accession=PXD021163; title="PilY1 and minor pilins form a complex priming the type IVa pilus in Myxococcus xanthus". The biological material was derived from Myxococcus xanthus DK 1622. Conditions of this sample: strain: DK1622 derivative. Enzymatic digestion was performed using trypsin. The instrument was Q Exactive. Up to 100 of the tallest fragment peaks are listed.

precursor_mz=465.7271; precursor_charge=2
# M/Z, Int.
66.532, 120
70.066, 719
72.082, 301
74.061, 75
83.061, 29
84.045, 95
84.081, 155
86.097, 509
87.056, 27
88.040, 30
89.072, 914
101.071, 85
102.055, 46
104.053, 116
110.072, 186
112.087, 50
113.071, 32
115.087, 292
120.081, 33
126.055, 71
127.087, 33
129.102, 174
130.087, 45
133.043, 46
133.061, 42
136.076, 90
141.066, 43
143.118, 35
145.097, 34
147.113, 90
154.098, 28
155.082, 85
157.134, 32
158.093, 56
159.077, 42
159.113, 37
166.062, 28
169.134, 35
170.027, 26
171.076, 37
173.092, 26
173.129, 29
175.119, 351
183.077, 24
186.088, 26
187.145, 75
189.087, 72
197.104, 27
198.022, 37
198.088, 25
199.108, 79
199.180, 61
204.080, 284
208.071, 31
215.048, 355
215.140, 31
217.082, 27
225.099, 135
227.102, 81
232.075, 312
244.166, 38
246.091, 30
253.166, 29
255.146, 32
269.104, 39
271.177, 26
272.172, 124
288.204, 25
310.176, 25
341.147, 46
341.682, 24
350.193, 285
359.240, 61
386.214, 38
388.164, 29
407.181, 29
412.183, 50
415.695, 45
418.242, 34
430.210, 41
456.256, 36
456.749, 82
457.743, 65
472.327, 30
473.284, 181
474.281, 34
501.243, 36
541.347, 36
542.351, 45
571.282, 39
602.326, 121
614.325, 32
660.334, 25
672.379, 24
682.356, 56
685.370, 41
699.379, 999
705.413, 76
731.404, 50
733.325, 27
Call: AC[Carbamidomethyl]PENALR
Posterior probability: 0.99
Mods: carbamidomethylation on C2 | Precursor error: +0.8 ppm | Precursor neutral mass: 929.440 Da | Order not shown by the fragments: none
Matched peaks:
y1 175.119
y2 288.204
y3 359.240
y4 473.284
y5 602.326
y6 699.379
y6^2+ 350.193
y7^2+ 430.210
b2 232.075
y1-17 158.093
y2-17 271.177
y4-17 456.256
y6-17 682.356
y6-17^2+ 341.682
a2 204.080
NA internal 186.088
PE-28 internal 199.108
PE internal 227.102
PEN internal 341.147
PENA internal 412.183
P immonium 70.066
E-18 immonium 84.045
L/I immonium 86.097
N immonium 87.056
E immonium 102.055
R-17 immonium 112.087
C(cam) immonium 133.043